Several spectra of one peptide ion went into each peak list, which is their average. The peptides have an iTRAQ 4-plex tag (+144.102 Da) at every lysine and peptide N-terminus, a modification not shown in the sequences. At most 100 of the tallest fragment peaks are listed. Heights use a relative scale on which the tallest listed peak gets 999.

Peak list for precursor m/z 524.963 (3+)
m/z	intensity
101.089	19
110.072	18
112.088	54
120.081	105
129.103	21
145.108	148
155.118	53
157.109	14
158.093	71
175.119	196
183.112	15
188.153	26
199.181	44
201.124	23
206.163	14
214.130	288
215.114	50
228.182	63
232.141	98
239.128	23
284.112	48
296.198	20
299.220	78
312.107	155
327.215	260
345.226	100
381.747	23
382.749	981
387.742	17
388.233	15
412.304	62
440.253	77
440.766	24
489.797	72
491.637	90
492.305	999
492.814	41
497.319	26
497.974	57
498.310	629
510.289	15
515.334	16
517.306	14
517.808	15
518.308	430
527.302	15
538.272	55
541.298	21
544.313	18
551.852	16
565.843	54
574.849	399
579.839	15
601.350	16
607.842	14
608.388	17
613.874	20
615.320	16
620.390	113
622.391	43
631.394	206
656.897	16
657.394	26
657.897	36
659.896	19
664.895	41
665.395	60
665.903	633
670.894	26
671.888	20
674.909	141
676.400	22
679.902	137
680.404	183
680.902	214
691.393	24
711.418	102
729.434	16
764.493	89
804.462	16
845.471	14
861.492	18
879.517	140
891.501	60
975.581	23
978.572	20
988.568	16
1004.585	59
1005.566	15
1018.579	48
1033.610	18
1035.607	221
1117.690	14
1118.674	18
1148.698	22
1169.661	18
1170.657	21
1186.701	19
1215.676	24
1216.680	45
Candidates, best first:
  S(+79.97)LIGVDKFLGR (almost certain, 99%)
PTMs: phosphorylation on S1; Formula: C63[13C]6H118N17[15N]2O20P; Monoisotopic mass: 1571.8680 Da; Matched intensity: 49%; Species: Mus musculus; Order not shown by the fragments: none
Interpreted peaks: 175.119 -> y1 +R; 232.141 -> y2 +G; 345.226 -> y3 +L; 764.493 -> y5 +KF; 382.749 -> y5²⁺; 879.517 -> y6 +D; 489.797 -> y7²⁺ +V; 1035.607 -> y8 +G; 518.308 -> y8²⁺; 1148.698 -> y9 +I; 574.849 -> y9²⁺; 631.394 -> y10²⁺ +L; 312.107 -> b1 +S(+79.97); 538.272 -> b3 +LI; 541.298 -> b7²⁺; 157.109 -> y1-H2O; 158.093 -> y1-NH3; 214.130 -> y2-H2O; 215.114 -> y2-NH3; 1018.579 -> y8-NH3; 327.215 -> b2-H3PO4; 497.319 -> b4-H3PO4; 711.418 -> b6-H3PO4; 565.843 -> b8-H3PO4²⁺; 622.391 -> b9-H3PO4²⁺; 284.112 -> a1; 510.289 -> a3; 388.233 -> DK internal; 544.313 -> GVDK internal; 112.088 -> immonium R-NH3; 120.081 -> immonium F; 145.108 -> intact tag

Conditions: Derived from Mus musculus. Spectra were acquired by HCD fragmentation.